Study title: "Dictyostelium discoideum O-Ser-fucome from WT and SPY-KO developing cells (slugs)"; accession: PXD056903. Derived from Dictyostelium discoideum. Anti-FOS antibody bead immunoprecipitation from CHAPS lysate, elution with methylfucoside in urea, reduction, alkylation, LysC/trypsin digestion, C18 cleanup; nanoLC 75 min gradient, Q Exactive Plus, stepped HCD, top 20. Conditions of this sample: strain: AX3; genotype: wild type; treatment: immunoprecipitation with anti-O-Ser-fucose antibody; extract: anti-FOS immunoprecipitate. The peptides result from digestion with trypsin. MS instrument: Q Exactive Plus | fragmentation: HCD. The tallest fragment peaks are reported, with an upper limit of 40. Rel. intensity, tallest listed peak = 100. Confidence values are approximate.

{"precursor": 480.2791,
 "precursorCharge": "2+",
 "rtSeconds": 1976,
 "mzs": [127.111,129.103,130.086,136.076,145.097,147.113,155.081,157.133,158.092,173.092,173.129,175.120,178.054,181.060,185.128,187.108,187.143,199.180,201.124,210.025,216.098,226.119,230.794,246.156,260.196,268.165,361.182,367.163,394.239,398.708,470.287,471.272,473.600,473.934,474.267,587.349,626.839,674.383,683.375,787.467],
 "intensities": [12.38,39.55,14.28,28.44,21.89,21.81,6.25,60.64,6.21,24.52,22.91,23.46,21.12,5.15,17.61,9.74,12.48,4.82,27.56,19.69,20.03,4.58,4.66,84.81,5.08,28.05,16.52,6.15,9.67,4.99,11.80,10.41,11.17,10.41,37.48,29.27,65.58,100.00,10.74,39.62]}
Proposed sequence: ATISLLDAR
Probability correct: 0.99
Runners-up: none found
Elemental formula: C41H74N12O14; Bond coverage: 7 of 8; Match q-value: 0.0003; Source protein: IPT/TIG domain-containing protein (tgrM1, Q54IJ6); Location: 481-489; Taxon: Dictyostelium discoideum; Observed mass: 958.544 Da; Stretches of unproven order: A1-T2
Marked peaks: y6 at 674.38, y2 at 246.16, y7 at 787.47, y4 at 474.27, y5 at 587.35, b3-18 at 268.17, int(IS) at 201.12, b2 at 173.09, y1 at 175.12, int(IS-28) at 173.13, a2 at 145.10, y3 at 361.18, precursor-18^2+ at 471.27, y7^2+ at 394.24, b2-18 at 155.08, y1-17 at 158.09